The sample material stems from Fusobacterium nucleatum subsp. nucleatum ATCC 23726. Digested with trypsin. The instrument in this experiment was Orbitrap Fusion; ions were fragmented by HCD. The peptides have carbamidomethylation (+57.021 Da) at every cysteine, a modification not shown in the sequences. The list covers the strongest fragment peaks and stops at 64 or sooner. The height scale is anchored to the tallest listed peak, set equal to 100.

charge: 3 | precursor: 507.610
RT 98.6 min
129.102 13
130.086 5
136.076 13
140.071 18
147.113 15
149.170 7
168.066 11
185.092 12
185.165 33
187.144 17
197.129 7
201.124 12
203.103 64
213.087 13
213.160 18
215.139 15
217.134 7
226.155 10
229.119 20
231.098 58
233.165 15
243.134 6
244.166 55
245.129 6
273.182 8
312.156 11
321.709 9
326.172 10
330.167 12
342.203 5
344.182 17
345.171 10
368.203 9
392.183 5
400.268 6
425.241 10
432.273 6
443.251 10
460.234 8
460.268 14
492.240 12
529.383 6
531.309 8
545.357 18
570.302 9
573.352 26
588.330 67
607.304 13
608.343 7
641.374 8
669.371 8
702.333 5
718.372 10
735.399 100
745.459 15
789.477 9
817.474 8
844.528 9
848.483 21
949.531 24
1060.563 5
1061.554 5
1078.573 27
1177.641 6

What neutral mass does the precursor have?
1519.808 Da, which is the difference m/z − 1.00728 multiplied by 3.

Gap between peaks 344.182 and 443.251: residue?
The gap equals 99.069 and corresponds to valine (V), which has a residue mass of 99.068.

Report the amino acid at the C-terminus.
K = lysine.

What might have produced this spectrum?
TEIVETIFGMRPK - 99%

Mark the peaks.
[(129.102, "y1-H2O"), (130.086, "y1-NH3"), (147.113, "y1"), (185.165, "int. IV-CO"), (187.144, "int. TI-CO"), (197.129, "int. TI-H2O"), (201.124, "int. VE-CO"), (203.103, "a2"), (213.087, "b2-H2O"), (213.160, "int. IV"), (215.139, "int. TI"), (226.155, "y2-H2O"), (229.119, "int. VE"), (231.098, "b2"), (243.134, "int. EI"), (244.166, "y2"), (312.156, "int. VET-H2O"), (326.172, "b3-H2O"), (330.167, "int. VET"), (342.203, "int. EIV"), (344.182, "b3"), (345.171, "int. GMR"), (368.203, "y6(2+)"), (400.268, "y3"), (425.241, "b4-H2O"), (443.251, "b4"), (492.240, "int. FGMR"), (531.309, "y4"), (588.330, "y5"), (718.372, "y6-NH3"), (735.399, "y6"), (848.483, "y7"), (949.531, "y8"), (1060.563, "y9-H2O"), (1061.554, "y9-NH3"), (1078.573, "y9"), (1177.641, "y10")]

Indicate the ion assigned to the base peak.
The peak at m/z 735.399 comes from y6, that is, the last 6 residues (FGMRPK), charge 1+.